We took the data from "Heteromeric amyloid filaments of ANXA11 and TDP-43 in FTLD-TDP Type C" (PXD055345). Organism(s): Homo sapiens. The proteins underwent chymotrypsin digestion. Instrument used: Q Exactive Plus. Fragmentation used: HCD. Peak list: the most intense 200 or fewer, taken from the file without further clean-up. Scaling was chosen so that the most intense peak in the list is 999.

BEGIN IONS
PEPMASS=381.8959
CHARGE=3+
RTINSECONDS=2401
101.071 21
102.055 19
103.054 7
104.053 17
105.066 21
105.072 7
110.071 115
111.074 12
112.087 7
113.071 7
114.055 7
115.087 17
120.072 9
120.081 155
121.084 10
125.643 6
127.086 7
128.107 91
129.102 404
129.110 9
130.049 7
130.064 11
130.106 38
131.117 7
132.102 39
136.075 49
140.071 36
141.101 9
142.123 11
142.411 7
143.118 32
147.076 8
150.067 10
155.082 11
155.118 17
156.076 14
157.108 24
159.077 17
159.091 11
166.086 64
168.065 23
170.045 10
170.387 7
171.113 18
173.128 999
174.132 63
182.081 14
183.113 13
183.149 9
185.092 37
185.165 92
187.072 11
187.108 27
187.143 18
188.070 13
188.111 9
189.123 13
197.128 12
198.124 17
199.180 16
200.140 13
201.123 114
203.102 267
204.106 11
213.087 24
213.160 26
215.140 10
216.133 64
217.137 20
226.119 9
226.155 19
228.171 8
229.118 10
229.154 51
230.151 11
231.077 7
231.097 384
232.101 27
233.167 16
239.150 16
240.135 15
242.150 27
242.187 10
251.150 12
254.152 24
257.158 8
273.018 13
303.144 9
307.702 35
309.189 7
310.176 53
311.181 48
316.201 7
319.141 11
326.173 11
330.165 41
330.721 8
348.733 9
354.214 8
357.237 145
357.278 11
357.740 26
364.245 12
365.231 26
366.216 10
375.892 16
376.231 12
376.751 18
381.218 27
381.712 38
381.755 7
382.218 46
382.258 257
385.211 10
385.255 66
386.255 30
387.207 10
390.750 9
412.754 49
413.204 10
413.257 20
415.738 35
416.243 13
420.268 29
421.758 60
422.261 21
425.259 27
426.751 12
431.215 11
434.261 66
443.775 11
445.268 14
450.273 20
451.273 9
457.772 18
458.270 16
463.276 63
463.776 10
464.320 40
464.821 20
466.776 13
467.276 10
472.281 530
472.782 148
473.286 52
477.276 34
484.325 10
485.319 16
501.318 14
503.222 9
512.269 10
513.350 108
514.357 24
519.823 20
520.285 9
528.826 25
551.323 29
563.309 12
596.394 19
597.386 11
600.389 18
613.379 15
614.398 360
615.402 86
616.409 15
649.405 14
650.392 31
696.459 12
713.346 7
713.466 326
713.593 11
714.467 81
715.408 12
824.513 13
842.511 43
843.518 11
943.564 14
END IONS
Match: SITEVTKRPL
Match confidence: near certain
Modifications: none | Molecular formula: C50H90N14O16 | Matched intensity: 62% | Backbone bonds with an ion: 9 of 9 | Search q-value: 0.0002 | From protein: Unconventional myosin-Id (MYO1D, O94832) | Species: Homo sapiens | Neutral mass: 1142.666 Da | Order not shown by the fragments: none
Annotated peaks: {"132.102": "y1", "229.154": "y2", "385.255": "y3", "513.350": "y4", "614.398": "y5", "307.702": "y5^2", "713.466": "y6", "357.237": "y6^2", "842.511": "y7", "421.758": "y7^2", "943.564": "y8", "472.281": "y8^2", "528.826": "y9^2", "201.123": "b2", "431.215": "b4", "412.754": "y7-H2O^2", "463.276": "y8-H2O^2", "519.823": "y9-H2O^2", "183.113": "b2-H2O", "413.204": "b4-H2O", "512.269": "b5-H2O", "173.128": "a2", "375.892": "p-H2O^3", "187.143": "int(IT-CO)", "197.128": "int(IT-H2O)", "203.102": "int(TE-CO)", "213.087": "int(TE-H2O)", "215.140": "int(IT)", "229.118": "int(EV)", "230.151": "int(TK)", "231.097": "int(TE)", "330.165": "int(TEV)", "382.258": "int(KRP)", "485.319": "int(VTKR)", "102.055": "immonium E", "112.087": "immonium R-NH3", "174.132": "a2 iso1", "204.106": "int(TE-CO) iso1", "232.101": "int(TE) iso1", "357.740": "y6^2 iso1", "386.255": "y3 iso1", "413.257": "y7-H2O^2 iso1", "422.261": "y7^2 iso1", "463.776": "y8-H2O^2 iso1", "472.782": "y8^2 iso1", "473.286": "y8^2 iso2", "514.357": "y4 iso1", "615.402": "y5 iso1", "616.409": "y5 iso2", "714.467": "y6 iso1", "843.518": "y7 iso1"}